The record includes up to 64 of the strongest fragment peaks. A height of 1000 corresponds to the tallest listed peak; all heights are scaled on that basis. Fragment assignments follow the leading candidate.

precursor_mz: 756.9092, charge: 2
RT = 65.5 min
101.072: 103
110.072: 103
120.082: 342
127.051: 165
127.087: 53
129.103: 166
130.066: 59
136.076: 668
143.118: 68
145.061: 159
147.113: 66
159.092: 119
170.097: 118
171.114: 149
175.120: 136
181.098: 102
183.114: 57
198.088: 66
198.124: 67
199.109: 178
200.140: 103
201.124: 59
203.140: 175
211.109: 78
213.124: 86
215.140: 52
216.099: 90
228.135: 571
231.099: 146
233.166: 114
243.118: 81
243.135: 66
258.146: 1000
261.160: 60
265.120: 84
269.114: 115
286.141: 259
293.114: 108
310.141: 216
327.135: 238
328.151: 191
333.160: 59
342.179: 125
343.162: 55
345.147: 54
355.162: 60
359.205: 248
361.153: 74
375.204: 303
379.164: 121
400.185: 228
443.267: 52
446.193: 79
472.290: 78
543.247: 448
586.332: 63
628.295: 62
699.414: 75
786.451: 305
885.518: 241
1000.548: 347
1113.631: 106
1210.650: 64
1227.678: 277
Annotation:
- y1 +R, 175.120
- y3 +PS, 359.205
- y4 +L, 472.290
- y5 +N, 586.332
- y6 +I, 699.414
- y7 +S, 786.451
- y8 +V, 885.518
- y8^2, 443.267
- y9 +D, 1000.548
- y10 +L, 1113.631
- y11 +N, 1227.678
- b2 +[Carbamidomethyl]-DL, 286.141
- b3 +N, 400.185
- b5 +LD, 628.295
- y3-NH3, 342.179
- y11-NH3, 1210.650
- a1, 145.061
- a2, 258.146
- internal NLD, 343.162
Peptide: [Carbamidomethyl]-DLNLDVSINLPSR [0.60]; alternatively D[Carbamidomethyl]LNLDVSINLPSR [0.10]; alternatively other [0.30]
Positional isomers that this scan does not fully resolve.
Measured neutral mass: 1511.804 Da

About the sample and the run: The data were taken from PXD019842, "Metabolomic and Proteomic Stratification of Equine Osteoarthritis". The sample was sourced from Equus caballus. Conditions of this sample: material: synovial fluid; extract: ProteoMiner depleted. The proteins were cleaved with trypsin. Data were collected on Q Exactive.